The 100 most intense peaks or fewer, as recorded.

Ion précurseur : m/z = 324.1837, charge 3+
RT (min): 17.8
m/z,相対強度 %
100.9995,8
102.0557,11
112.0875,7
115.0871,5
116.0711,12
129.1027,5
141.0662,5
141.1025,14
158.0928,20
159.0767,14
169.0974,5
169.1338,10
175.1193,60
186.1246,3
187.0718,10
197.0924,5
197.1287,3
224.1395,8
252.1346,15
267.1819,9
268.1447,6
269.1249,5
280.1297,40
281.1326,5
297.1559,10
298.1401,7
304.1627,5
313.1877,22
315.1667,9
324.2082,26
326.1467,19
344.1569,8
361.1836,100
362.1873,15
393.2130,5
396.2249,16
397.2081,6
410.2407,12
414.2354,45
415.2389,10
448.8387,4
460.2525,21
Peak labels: 175.1193 [y1], 304.1627 [y2], 361.1836 [y3], 460.2525 [y4], 187.0718 [b1], 315.1667 [b2], 414.2354 [b3], 158.0928 [y1-NH3], 344.1569 [y3-NH3], 297.1559 [b2-H2O], 298.1401 [b2-NH3], 396.2249 [b3-H2O], 397.2081 [b3-NH3], 159.0767 [a1], 169.1338 [internal VP-CO], 197.1287 [internal VP], 102.0557 [immonium E], 112.0875 [immonium R-NH3], 362.1873 [y3 isotope], 415.2389 [b3 isotope]
Peptide: (+57.02)-EKVPVGER
Probability correct: 70%
Could also be: E(+57.02)KVPVGER (10%); EK(+57.02)VPVGER (10%)
Same sequence; the site is what is uncertain.
Protein's organism: Equus caballus
Measured neutral mass: 969.529 Da

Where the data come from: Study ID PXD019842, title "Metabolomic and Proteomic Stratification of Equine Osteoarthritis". Source organism: Equus caballus. Sample conditions: material: synovial fluid; extract: native (no depletion). The proteins underwent trypsin digestion. Mass spectrometer used: Q Exactive.